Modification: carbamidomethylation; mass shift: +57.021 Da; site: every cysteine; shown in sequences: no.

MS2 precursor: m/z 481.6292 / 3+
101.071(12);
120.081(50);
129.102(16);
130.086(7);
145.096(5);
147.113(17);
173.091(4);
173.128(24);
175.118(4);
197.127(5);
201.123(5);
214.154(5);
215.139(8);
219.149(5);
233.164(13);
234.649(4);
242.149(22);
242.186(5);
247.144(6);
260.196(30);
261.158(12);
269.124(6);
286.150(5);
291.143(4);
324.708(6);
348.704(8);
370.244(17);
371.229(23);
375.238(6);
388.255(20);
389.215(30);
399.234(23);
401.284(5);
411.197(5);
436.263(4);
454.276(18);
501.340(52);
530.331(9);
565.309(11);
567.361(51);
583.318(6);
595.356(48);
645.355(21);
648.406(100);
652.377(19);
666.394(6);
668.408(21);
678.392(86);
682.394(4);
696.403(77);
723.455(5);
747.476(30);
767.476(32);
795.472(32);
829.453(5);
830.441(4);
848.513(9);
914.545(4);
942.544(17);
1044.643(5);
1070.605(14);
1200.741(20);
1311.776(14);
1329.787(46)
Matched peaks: 101.071 = immonium Q | 120.081 = immonium F | 129.102 = y(1)-H2O | 130.086 = y(1)-NH3 | 147.113 = y(1) | 173.128 = int(VT-CO) | 197.127 = int(PV) | 201.123 = int(VT) | 214.154 = int(LQ-CO) | 215.139 = a(2) | 219.149 = int(VF-CO) | 233.164 = int(FL-CO) | 242.149 = int(LQ) | 242.186 = y(2)-H2O | 247.144 = int(VF) | 260.196 = y(2) | 261.158 = int(FL) | 286.150 = int(ER) | 324.708 = y(5)^2 | 348.704 = b(6)^2 | 370.244 = y(3)-H2O | 371.229 = y(3)-NH3 | 388.255 = y(3) | 389.215 = int(FLQ) | 399.234 = b(3) | 454.276 = int(RPVT) | 501.340 = y(4) | 567.361 = a(5) | 595.356 = b(5) | 648.406 = y(5) | 668.408 = a(6) | 678.392 = b(6)-H2O | 696.403 = b(6) | 747.476 = y(6) | 767.476 = a(7) | 795.472 = b(7) | 914.545 = a(8) | 942.544 = b(8) | 1044.643 = y(9) | 1200.741 = y(10) | 1311.776 = y(11)-H2O | 1329.787 = y(11)
Best candidate: IERPVTVFLQLK [confident, 99%]
Elemental formula: C68H115N17O17
Theoretical neutral mass: 1441.8657 Da
Mass error: +0.1 ppm
Intensity explained: 86%
Cleavages seen: 10 of 11

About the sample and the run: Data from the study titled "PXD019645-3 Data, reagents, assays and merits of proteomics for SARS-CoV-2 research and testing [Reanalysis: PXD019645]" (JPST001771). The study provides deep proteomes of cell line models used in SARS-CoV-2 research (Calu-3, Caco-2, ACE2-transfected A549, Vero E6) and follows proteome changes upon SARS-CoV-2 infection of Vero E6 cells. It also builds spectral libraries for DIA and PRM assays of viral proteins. Sample conditions: material: cells. Peptides were produced with trypsin as the protease. The experiment used Orbitrap Fusion Lumos as its mass spectrometer.